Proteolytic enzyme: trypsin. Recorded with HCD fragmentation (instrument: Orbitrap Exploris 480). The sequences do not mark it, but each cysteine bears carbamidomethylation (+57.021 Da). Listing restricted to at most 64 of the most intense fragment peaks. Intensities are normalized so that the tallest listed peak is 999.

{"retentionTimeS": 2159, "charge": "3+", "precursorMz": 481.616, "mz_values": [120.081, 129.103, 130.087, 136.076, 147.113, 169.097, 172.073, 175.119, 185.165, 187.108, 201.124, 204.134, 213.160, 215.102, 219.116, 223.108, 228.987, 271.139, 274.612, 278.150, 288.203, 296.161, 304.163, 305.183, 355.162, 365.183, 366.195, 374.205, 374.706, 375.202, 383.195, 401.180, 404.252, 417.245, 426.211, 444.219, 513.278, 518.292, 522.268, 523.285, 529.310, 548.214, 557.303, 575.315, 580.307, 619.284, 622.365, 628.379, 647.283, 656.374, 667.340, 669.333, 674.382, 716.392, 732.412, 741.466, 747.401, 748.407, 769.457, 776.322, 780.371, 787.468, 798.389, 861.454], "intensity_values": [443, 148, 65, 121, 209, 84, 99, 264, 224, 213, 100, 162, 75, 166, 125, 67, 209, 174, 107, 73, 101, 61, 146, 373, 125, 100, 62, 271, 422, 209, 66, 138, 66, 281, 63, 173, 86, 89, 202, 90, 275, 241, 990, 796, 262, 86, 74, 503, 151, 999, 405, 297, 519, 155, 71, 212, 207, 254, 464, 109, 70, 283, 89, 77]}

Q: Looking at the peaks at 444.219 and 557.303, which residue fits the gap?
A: Difference 113.084, in line with leucine or isoleucine (L/I) (residue mass 113.084).

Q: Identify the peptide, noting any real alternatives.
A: REGTLVLVGNVTGK
Reliability: 0.99

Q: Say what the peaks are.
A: 656.37 = b6 | 557.30 = b5 | 575.32 = y6 | 674.38 = y7 | 628.38 = a6 | 769.46 = b7 | 305.18 = y3 | 787.47 = y8 | 529.31 = a5 | 187.11 = y2-NH3 | 741.47 = a7 | 147.11 = y1 | 271.14 = int VGN | 444.22 = b4 | 204.13 = y2 | 129.10 = y1-H2O | 518.29 = y5 | 404.25 = y4 | 130.09 = y1-NH3 | 426.21 = b4-H2O
Probable co-eluting peptide: RDEM(ox)VEFFAER, charge 3, m/z 482.22; its peaks: 175.12 = y1 | 304.16 = y2 | 375.20 = y3 | 401.18 = b3 | 522.27 = y4 | 548.21 = b4 | 647.28 = b5 | 669.33 = y5 | 776.32 = b6